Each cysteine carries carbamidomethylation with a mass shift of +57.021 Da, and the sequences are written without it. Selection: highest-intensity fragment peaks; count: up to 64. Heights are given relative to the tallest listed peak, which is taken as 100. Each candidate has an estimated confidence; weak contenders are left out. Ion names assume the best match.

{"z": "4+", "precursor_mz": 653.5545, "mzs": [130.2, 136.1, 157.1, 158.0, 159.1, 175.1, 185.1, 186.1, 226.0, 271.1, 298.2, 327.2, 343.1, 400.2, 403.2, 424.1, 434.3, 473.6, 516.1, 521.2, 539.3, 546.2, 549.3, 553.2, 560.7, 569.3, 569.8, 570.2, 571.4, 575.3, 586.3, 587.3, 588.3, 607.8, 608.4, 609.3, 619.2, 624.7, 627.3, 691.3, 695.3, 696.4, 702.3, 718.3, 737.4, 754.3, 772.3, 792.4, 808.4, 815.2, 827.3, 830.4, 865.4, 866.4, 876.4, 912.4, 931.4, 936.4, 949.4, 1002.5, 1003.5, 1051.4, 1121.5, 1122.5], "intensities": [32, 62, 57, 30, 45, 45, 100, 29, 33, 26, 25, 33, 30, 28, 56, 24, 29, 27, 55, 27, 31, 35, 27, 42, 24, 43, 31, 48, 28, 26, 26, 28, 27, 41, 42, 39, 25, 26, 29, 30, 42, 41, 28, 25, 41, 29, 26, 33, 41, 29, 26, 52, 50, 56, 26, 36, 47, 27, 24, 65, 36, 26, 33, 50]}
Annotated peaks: 185.1: a2; 136.1: immonium Y; 157.1: y1-H2O; 175.1: y1; 473.6: y13+++ or b10++; 1051.4: y20++
Peptide: VLGQLHGGPSSCSATGADRSDYYGR, probability 45%
Observed mass: 2610.189 Da

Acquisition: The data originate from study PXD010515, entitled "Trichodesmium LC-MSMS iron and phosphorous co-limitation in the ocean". The specimen is from Trichodesmium erythraeum IMS101. Recorded for this sample: strain: IMS101. The peptides come from proteins digested with trypsin. Run on Orbitrap Fusion. Expect fragment mass errors of up to 0.5 m/z.